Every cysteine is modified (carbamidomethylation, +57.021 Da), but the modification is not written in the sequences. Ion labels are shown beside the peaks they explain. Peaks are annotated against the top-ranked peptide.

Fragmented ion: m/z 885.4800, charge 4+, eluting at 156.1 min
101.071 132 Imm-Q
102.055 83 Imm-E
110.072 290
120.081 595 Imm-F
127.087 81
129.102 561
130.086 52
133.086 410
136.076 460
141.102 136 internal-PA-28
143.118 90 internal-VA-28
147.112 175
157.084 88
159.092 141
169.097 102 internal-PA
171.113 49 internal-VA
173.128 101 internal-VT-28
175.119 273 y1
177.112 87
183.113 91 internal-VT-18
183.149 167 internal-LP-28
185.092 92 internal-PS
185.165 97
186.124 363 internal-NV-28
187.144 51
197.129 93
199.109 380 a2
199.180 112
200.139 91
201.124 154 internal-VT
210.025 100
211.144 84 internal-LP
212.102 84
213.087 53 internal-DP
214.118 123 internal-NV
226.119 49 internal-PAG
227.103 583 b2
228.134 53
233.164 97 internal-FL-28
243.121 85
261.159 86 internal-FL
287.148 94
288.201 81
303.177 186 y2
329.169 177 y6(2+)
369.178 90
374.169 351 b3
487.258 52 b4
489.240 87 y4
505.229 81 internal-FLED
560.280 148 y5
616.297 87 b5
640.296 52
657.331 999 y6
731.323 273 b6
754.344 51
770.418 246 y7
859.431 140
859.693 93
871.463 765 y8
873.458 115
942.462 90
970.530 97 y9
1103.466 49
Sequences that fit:
* PEFLEDPSVLTKDKLKSELVANNVTLPAGEQR at M+1: 85%
Chemical formula: C156H257N41O52 | Monoisotopic mass: 3536.8726 Da | Precursor neutral mass: 3537.891 Da (M+1 peak) | Order taken from the database: P1-E2, P7-N23, G29-E30

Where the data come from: Organism(s): Homo sapiens. Experimental condition: material: peripheral blood mononuclear cells; treatment: inflammatory stimulation; extract: cytoplasmic protein fraction; method: Q Exactive, shotgun LC-MS/MS. The digest was prepared with trypsin. Fragmentation | HCD.